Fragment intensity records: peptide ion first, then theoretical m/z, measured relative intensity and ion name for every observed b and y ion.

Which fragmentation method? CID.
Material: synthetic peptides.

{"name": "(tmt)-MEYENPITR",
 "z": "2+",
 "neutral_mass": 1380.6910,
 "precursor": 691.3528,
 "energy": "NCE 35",
 "mz": [243.655,276.167,361.211,389.251,446.730,486.303,490.253,600.346,653.317,729.389,782.359,892.452,896.402,993.455,1021.495,1106.539,1207.587],
 "rel_int": [2,4,26,1,2,100,54,81,25,11,79,51,89,5,25,16,16],
 "assignment": ["y4^2","y2","b1","y3","y7^2","y4","b2","y5","b3","y6","b4","y7","b5","b6","y8","b7","b8"]}

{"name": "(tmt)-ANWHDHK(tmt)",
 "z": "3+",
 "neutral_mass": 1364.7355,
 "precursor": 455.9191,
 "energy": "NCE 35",
 "mz": [257.171,314.684,369.698,376.276,383.214,415.250,427.211,495.741,513.335,601.330,628.362,738.388,853.415],
 "rel_int": [26,25,18,43,12,9,100,19,65,15,24,15,20],
 "assignment": ["y2^2","y3^2","b4^2","y1","y4^2","b2","b5^2","b6^2","y2","b3","y3","b4","b5"]}

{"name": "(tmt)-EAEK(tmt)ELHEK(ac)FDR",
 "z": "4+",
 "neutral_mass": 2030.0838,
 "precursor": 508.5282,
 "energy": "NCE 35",
 "mz": [175.119,290.146,359.213,430.250,432.583,437.214,458.779,475.598,491.607,493.756,523.300,532.300,558.278,559.292,579.842,581.322,607.320,619.665,648.372,712.893,736.362,736.907,873.421],
 "rel_int": [10,2,3,1,10,24,14,6,3,47,91,17,2,3,23,4,8,100,17,3,16,7,2],
 "assignment": ["y1","y2","b1","b2","b7^3","y3","b4^2","b8^3","y9^3","y7^2","b5^2","b9^3","y8^2","b3","b6^2","b10^3","y4","b11^3","b7^2","b8^2","y5","y9^2","y6"]}

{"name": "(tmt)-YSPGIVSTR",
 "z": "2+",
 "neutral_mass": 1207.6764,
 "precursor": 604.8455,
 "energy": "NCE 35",
 "mz": [175.119,231.637,276.167,363.199,365.216,393.234,462.267,480.266,575.351,577.318,632.373,634.340,729.425,747.424,816.457,846.492,933.524,1034.572],
 "rel_int": [7,2,4,6,25,54,16,62,3,7,7,30,92,83,100,75,26,21],
 "assignment": ["y1","y4^2","y2","y3","y7^2","b1","y4","b2","y5","b3","y6","b4","y7","b5","y8","b6","b7","b8"]}

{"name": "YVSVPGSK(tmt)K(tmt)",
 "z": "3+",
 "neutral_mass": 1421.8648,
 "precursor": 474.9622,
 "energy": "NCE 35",
 "mz": [263.139,350.171,376.276,439.297,449.239,487.824,524.305,537.358,580.874],
 "rel_int": [6,1,3,2,7,100,2,2,41],
 "assignment": ["b2","b3","y1","y4^2","b4","y5^2","b8^2","y6^2","y7^2"]}

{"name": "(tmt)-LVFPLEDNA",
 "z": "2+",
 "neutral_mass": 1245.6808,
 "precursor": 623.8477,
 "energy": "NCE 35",
 "mz": [204.098,319.125,343.254,442.323,448.167,561.251,589.391,658.304,686.444,799.528,805.373,928.570,1043.597],
 "rel_int": [1,4,6,21,4,1,100,32,1,35,10,30,10],
 "assignment": ["y2","y3","b1","b2","y4","y5","b3","y6","b4","b5","y7","b6","b7"]}

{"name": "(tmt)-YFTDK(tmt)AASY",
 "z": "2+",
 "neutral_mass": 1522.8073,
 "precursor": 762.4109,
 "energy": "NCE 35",
 "mz": [393.234,540.302,557.321,592.839,628.358,641.350,671.874,756.377,768.445,883.472,984.520,1113.635,1131.588,1184.672],
 "rel_int": [25,17,36,61,100,10,50,39,76,10,20,4,32,2],
 "assignment": ["b1","b2","b5^2","b6^2","b7^2","b3","b8^2","b4","y5","y6","y7","b5","y8","b6"]}

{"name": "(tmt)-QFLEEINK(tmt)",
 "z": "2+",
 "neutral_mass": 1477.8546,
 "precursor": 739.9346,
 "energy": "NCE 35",
 "mz": [358.229,376.276,490.319,505.297,603.403,618.381,732.445,747.424,861.488,876.466,974.572,989.551,1103.593,1121.640],
 "rel_int": [47,24,49,48,51,51,57,37,57,69,52,39,25,100],
 "assignment": ["b1","y1","y2","b2","y3","b3","y4","b4","y5","b5","y6","b6","b7","y7"]}

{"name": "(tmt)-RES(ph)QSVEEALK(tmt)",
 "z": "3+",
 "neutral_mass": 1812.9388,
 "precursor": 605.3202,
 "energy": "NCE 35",
 "mz": [193.639,258.161,341.660,345.223,376.276,386.271,405.689,449.205,459.279,489.360,498.739,502.795,515.314,560.397,563.261,566.824,627.782,663.300,682.312,689.440,714.845,719.842,810.371,818.482,917.551,996.471,1004.583],
 "rel_int": [1,2,3,2,49,4,5,3,2,98,4,2,5,43,39,98,57,100,3,36,4,47,2,44,12,2,8],
 "assignment": ["b1^2","b2^2","b3^2","y4^2","y1","b1","b4^2","b5^2","y6^2","y2","b6^2","y7^2","b2","y3","b7^2","y8^2","b8^2","b9^2","b3","y4","y10^2","b10^2","b4","y5","y6","b6","y7"]}

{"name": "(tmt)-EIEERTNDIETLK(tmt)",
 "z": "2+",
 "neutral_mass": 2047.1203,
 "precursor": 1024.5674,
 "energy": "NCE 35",
 "mz": [359.213,376.276,472.297,489.360,590.407,601.339,608.804,659.880,665.346,719.450,724.401,729.867,730.382,780.391,788.923,832.534,836.933,845.465,886.483,947.561,987.531,1061.604,1101.574,1162.652,1216.601,1318.753,1329.685,1447.795,1458.727,1559.775,1576.838,1672.859,1689.922],
 "rel_int": [6,17,5,8,24,12,6,10,1,10,22,5,12,5,3,91,9,38,6,15,2,5,6,9,100,7,6,7,15,3,2,8,3],
 "assignment": ["b1","y1","b2","y2","y3","b3","b8^2","y9^2","b9^2","y4","y10^2","b10^2","b4","b11^2","y11^2","y5","b12^2","y12^2","b5","y6","b6","y7","b7","y8","b8","y9","b9","y10","b10","b11","y11","b12","y12"]}

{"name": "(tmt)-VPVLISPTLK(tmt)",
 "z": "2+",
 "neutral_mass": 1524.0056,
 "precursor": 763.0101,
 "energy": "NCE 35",
 "mz": [329.239,376.276,489.360,525.360,590.407,598.894,638.444,687.460,751.528,774.492,838.560,887.576,1000.660,1036.660,1099.729,1149.745,1196.782],
 "rel_int": [34,6,3,5,2,4,12,25,14,26,10,15,8,1,2,3,100],
 "assignment": ["b1","y1","y2","b3","y3","y9^2","b4","y4","b5","y5","b6","y6","y7","b8","y8","b9","y9"]}

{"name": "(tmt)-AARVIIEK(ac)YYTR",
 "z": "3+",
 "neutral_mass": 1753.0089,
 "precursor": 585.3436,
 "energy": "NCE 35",
 "mz": [175.119,264.676,276.167,301.207,314.211,370.753,372.244,386.703,427.295,439.230,451.224,491.816,507.766,528.346,564.308,576.869,602.293,613.843,658.400,691.893,727.412,740.498,772.399,790.456,853.582,901.441,982.625,1014.525,1127.609,1152.730,1226.678,1315.794],
 "rel_int": [8,26,6,7,4,11,6,6,11,15,1,100,5,5,20,57,26,1,99,2,10,81,59,53,3,33,8,22,4,3,4,2],
 "assignment": ["y1","b3^2","y2","b1","b4^2","b5^2","b2","y5^2","b6^2","y3","y6^2","b7^2","y7^2","b3","y8^2","b8^2","y4","y9^2","b9^2","y10^2","y11^2","b5","y5","b11^2","b6","y6","b7","y7","y8","b8","y9","b9"]}

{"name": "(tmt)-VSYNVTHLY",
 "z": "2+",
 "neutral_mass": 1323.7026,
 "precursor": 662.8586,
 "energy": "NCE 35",
 "mz": [295.165,329.239,432.224,515.780,533.272,572.322,632.340,693.377,792.445,893.493,996.479,1030.552],
 "rel_int": [2,1,8,100,5,90,2,4,15,37,1,5],
 "assignment": ["y2","b1","y3","b7^2","y4","b8^2","y5","b4","b5","b6","y8","b7"]}

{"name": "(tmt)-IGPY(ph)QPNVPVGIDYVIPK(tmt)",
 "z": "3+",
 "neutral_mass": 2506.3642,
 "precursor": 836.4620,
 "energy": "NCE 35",
 "mz": [343.254,376.276,473.328,482.289,567.342,586.413,665.403,685.481,714.937,740.358,820.485,848.544,868.417,884.514,963.571,965.469,1054.555,1076.655,1079.512,1083.066,1133.677,1178.581,1329.798,1374.702,1431.724,1544.807],
 "rel_int": [3,14,100,6,2,37,40,18,4,3,9,5,16,1,15,2,3,2,3,1,4,98,6,10,1,3],
 "assignment": ["b1","y1","y2","y6^2","y8^2","y3","y10^2","y4","y11^2","b4","y13^2","y5","b5","y14^2","y6","b6","y16^2","y7","b7","y17^2","y8","b8","y10","b10","b11","b12"]}